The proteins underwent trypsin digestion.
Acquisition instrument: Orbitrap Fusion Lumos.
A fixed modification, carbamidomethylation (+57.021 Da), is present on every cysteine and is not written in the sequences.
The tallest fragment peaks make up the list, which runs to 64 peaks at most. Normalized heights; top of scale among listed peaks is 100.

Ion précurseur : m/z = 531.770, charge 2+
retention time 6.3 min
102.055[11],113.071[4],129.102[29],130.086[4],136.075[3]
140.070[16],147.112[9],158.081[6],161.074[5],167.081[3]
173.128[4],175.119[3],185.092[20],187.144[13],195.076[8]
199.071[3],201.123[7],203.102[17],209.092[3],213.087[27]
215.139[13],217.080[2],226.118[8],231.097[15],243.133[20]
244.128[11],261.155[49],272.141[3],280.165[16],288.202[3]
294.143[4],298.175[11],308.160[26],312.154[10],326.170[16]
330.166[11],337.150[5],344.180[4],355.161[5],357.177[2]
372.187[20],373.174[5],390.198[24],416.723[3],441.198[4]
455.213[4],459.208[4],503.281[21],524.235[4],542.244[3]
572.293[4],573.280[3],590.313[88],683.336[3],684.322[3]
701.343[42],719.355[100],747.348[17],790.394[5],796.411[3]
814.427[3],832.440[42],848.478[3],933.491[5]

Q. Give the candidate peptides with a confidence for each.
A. ETIESLENK
How sure: 0.99
Not ruled out: -

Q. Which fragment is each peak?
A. y1 at 147.112, y2 at 261.155, y3 at 390.198, y4 at 503.281, y5 at 590.313, y6 at 719.355, y7 at 832.440, y7(2+) at 416.723, y8 at 933.491, b2 at 231.097, b3 at 344.180, y1-H2O at 129.102, y1-NH3 at 130.086, y2-NH3 at 244.128, y3-H2O at 372.187, y3-NH3 at 373.174, y6-H2O at 701.343, y7-H2O at 814.427, b2-H2O at 213.087, b3-H2O at 326.170, b4-H2O at 455.213, b5-H2O at 542.244, a1 at 102.055, a2 at 203.102, int(SL-CO) at 173.128, int(TI-CO) at 187.144, int(ES-H2O) at 199.071, int(SL) at 201.123, int(TI) at 215.139, int(ES) at 217.080, int(IE) at 243.133, int(IES-H2O) at 312.154, int(IES) at 330.166, int(LEN) at 357.177, int(ESLE) at 459.208

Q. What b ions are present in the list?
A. b2 and b3.

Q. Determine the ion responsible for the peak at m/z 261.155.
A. mz=261.155; ion=y2; description=the last 2 residues (NK), charge 1+